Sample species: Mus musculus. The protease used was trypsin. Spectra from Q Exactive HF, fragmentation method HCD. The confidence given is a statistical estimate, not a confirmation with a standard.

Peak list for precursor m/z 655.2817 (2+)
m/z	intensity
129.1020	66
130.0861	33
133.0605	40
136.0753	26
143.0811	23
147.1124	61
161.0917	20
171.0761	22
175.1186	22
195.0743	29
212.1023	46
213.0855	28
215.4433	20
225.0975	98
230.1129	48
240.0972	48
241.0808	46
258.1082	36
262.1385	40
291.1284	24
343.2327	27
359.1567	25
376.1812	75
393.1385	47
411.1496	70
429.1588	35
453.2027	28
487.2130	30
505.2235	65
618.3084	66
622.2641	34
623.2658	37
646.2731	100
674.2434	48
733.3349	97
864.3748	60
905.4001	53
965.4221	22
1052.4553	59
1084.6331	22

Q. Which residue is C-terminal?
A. Lysine, written K.

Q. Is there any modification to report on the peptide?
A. No reportable modification.

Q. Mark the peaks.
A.
y1	147.1124
y2	262.1385
y3	376.1812
y4	505.2235
y5	618.3084
y6	733.3349
y7	864.3748
y8	965.4221
y9	1052.4553
b2	258.1082
y1-H2O	129.1020
y1-NH3	130.0861
y3-NH3	359.1567
y4-H2O	487.2130
b2-H2O	240.0972
b2-NH3	241.0808
b4-NH3	429.1588
b6-H2O	674.2434
a2	230.1129
p-H2O²⁺	646.2731

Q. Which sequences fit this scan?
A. QESTMDIENDK [firm, 99%]

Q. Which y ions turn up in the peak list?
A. y1, y2, y3, y4, y5, y6, y7, y8 and y9.

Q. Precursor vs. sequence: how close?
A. Expected m/z 655.2825; deviation -1.2 ppm.